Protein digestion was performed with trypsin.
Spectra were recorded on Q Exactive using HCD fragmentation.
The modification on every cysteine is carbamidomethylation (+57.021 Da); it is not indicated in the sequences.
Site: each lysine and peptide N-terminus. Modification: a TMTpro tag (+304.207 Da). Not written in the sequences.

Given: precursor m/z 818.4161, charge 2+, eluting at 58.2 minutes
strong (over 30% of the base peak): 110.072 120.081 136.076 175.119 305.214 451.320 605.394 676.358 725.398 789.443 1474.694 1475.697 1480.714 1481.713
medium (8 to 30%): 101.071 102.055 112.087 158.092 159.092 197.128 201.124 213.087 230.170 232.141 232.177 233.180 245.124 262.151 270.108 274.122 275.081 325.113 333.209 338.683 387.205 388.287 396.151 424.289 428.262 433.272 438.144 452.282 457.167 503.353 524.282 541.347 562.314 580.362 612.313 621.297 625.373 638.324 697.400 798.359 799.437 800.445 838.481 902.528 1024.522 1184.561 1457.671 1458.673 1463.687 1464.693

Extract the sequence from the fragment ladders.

Precursor neutral mass is 1634.818 Da (m/z 818.4161, charge state 2+).

The y ions, taken from the C-terminus, build up from water plus a proton (19.018):
y1 175.119: +156.101 = R
y2 262.151: +87.032 = S
y4 524.282: +262.131 = a gap (could be V + Y, in either order)
y5 638.324: +114.042 = N
y6 798.359: +160.035 = C(+57.02)
y8 1024.522: +226.163 = perhaps L/I + L/I
y9 1184.561: +160.039 = C(+57.02)
The last y ion falls 451.26 short of MH+, which corresponds to F with the terminal +304.21

b series | from N-terminus | start H+ (1.007):
b1 452.282: +451.275 = F with the terminal +304.21
b2 612.313: +160.031 = C(+57.02)
b3 725.398: +113.085 = L/I
b4 838.481: +113.083 = L/I

Sequence with mass gaps: FCLLCN<262.131>SR. Read L as L or I.

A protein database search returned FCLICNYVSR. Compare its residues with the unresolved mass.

262.131: YV, 262.132 by calculation
Calculated mass 1634.823 Da; observed 1634.818 Da.

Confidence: almost certain
What each peak is:
ion	m/z
y(1)	175.12
y(2)	262.15
y(4)	524.28
y(5)	638.32
y(6)	798.36
y(8)	1024.52
y(9)	1184.56
b(1)	452.28
b(2)	612.31
b(3)	725.40
b(4)	838.48
y(1)-NH3	158.09
y(2)-NH3	245.12
y(5)-NH3	621.30
a(1)	424.29
a(3)	697.40
internal-CLI	387.21
internal-CNY	438.14
immonium R-NH3	112.09
immonium F	120.08
immonium Y	136.08
whole tag	305.21